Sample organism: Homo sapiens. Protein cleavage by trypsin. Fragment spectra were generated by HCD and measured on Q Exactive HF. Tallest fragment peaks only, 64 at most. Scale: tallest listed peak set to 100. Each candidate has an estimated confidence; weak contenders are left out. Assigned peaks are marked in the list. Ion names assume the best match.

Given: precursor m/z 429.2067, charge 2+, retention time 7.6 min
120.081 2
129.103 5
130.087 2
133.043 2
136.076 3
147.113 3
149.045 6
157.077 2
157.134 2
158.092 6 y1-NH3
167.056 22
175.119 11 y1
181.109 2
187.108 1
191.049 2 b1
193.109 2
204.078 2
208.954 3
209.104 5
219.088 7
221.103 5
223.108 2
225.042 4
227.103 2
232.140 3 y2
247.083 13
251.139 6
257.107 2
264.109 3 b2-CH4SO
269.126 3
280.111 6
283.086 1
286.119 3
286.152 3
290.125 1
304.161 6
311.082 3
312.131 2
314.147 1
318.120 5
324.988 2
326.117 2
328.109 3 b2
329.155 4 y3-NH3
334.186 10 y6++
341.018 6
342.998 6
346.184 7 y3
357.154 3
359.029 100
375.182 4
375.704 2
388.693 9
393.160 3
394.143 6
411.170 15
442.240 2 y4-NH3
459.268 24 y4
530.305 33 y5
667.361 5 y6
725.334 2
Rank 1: [Carbamyl]-M[Oxidation]HAINGR - good
Formula: C33H56N14O11S; Error: +1.7 ppm; Cleavages seen: 6 of 6; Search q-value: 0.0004; Neutral mass: 856.399 Da; Order not shown by the fragments: none